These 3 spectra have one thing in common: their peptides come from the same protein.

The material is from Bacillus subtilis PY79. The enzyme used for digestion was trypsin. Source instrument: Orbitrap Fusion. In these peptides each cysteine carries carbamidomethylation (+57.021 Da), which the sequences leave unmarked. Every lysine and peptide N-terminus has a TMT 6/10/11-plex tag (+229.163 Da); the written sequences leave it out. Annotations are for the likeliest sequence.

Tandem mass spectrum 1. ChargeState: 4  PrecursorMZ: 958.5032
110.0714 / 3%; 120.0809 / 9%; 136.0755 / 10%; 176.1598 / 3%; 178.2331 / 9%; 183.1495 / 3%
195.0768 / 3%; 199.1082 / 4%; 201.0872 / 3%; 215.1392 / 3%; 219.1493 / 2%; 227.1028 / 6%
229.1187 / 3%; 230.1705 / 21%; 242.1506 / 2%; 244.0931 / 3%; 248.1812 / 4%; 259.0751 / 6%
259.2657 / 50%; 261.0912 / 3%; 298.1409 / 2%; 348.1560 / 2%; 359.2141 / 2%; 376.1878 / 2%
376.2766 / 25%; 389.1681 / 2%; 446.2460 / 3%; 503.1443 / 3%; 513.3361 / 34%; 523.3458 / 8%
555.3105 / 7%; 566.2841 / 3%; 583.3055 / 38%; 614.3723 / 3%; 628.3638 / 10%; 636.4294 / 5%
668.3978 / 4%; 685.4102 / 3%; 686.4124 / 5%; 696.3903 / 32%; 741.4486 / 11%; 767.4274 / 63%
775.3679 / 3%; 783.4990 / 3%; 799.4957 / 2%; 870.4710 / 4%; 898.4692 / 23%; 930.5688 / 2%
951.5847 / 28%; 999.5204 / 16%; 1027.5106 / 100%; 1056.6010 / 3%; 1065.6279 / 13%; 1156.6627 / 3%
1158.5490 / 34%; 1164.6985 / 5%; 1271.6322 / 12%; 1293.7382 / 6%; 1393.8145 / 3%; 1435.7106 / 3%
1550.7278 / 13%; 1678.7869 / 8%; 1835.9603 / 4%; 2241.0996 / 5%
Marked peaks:
m/z 110.0714: H immonium
m/z 120.0809: F immonium
m/z 136.0755: Y immonium
m/z 201.0872: internal AE
m/z 215.1392: internal IT
m/z 229.1187: internal VE
m/z 230.1705: tag ion
m/z 242.1506: internal AGI
m/z 244.0931: internal DAG
m/z 261.0912: internal ME
m/z 348.1560: internal AEF
m/z 359.2141: b1+
m/z 376.1878: internal EFV
m/z 376.2766: y1+
m/z 389.1681: internal TSAE
m/z 446.2460: b2+
m/z 513.3361: y2+
m/z 555.3105: a3+
m/z 583.3055: b3+
m/z 628.3638: y3+
m/z 668.3978: a4+
m/z 696.3903: b4+
m/z 741.4486: y4+
m/z 767.4274: b5+
m/z 775.3679: b11++
m/z 870.4710: a6+
m/z 898.4692: b6+
m/z 951.5847: y6+
m/z 999.5204: a7+
m/z 1027.5106: b7+
m/z 1065.6279: y7+
m/z 1158.5490: b8+
m/z 1164.6985: y8+
m/z 1271.6322: b9+
m/z 1293.7382: y9+
Putative peptide: ESHLAMEMLYDAGIITSAEFVEVNPILDHK (high, 99%)

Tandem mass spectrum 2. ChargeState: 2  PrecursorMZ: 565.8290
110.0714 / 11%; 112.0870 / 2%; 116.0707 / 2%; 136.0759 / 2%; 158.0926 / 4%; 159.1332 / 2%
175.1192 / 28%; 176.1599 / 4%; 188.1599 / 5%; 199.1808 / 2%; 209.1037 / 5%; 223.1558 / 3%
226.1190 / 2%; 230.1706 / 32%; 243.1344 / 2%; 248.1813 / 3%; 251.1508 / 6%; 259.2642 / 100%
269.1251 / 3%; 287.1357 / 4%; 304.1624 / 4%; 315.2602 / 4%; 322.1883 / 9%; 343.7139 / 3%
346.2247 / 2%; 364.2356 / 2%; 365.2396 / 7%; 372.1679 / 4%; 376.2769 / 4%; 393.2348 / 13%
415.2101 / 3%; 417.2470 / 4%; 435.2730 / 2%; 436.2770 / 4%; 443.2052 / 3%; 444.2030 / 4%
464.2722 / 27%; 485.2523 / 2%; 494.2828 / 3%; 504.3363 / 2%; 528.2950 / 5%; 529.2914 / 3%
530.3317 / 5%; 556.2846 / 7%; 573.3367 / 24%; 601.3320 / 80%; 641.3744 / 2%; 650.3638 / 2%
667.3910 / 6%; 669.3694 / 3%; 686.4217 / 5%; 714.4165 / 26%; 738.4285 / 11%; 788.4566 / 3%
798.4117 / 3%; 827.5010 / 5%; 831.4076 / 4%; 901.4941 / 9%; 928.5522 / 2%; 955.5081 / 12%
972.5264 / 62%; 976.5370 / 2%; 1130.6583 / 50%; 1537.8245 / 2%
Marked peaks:
m/z 110.0714: H immonium
m/z 112.0870: R-NH3 immonium
m/z 136.0759: Y immonium
m/z 158.0926: y1-NH3+
m/z 175.1192: y1+
m/z 209.1037: internal AH
m/z 223.1558: internal HL-CO
m/z 230.1706: tag ion
m/z 243.1344: internal IE
m/z 251.1508: internal HL
m/z 287.1357: y2-NH3+
m/z 304.1624: y2+
m/z 322.1883: internal AHL
m/z 364.2356: internal HLI
m/z 365.2396: a1+
m/z 393.2348: b1+
m/z 417.2470: y3+
m/z 435.2730: internal AHLI
m/z 436.2770: a2+
m/z 464.2722: b2+
m/z 530.3317: y4+
m/z 573.3367: a3+
m/z 601.3320: b3+
m/z 650.3638: y5-NH3+
m/z 667.3910: y5+
m/z 686.4217: a4+
m/z 714.4165: b4+
m/z 738.4285: y6+
m/z 827.5010: b5+
m/z 1130.6583: precursor+
Putative peptide: YAHLIER (high, 99%)

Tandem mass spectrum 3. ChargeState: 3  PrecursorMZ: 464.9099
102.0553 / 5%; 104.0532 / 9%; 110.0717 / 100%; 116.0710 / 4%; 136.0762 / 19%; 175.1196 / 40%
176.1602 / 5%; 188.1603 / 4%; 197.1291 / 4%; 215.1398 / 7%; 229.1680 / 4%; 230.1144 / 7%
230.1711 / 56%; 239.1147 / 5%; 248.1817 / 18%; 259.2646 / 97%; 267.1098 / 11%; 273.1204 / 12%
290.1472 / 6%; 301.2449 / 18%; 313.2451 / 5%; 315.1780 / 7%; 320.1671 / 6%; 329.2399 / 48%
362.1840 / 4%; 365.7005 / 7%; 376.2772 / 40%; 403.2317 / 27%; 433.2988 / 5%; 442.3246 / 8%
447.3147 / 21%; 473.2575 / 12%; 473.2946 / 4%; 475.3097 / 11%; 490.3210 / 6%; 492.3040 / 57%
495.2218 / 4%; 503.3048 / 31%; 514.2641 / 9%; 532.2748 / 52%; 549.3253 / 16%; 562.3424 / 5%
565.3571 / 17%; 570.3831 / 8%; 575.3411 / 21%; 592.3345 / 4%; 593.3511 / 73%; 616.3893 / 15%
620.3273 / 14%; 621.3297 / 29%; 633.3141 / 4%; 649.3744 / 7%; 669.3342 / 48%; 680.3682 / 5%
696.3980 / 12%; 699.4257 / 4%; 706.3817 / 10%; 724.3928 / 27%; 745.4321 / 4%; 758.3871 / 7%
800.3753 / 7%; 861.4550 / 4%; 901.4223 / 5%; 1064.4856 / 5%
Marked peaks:
m/z 102.0553: E immonium
m/z 104.0532: M immonium
m/z 110.0717: H immonium
m/z 136.0762: Y immonium
m/z 175.1196: y1+
m/z 230.1711: tag ion
m/z 239.1147: internal HE-CO
m/z 267.1098: internal HE
m/z 273.1204: y2-NH3+
m/z 290.1472: y2+
m/z 301.2449: a1+
m/z 329.2399: b1+
m/z 403.2317: y3+
m/z 492.3040: b2+
m/z 495.2218: internal HEID
m/z 514.2641: y4-H2O+
m/z 532.2748: y4+
m/z 565.3571: a3+
m/z 575.3411: b3-H2O+
m/z 593.3511: b3+
m/z 669.3342: y5+
m/z 696.3980: a4+
m/z 706.3817: b4-H2O+
m/z 724.3928: b4+
m/z 800.3753: y6+
m/z 861.4550: b5+
m/z 901.4223: y7+
m/z 1064.4856: y8+
Putative peptide: VYTMHEIDR (high, 99%)
Likely co-fragmented peptide: SSVLESDAK (3+), giving y1+ 376.2772, y2+ 447.3147, b3+ 503.3048, y3+ 562.3424, b4+ 616.3893, y4+ 649.3744, b5+ 745.4321

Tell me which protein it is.
Arginase (rocF, P39138).

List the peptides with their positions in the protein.
YAHLIER (30-36), VYTMHEIDR (190-198), ESHLAMEMLYDAGIITSAEFVEVNPILDHK (247-276).

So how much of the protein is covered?
Coverage by residue: 46 of 296 (16%).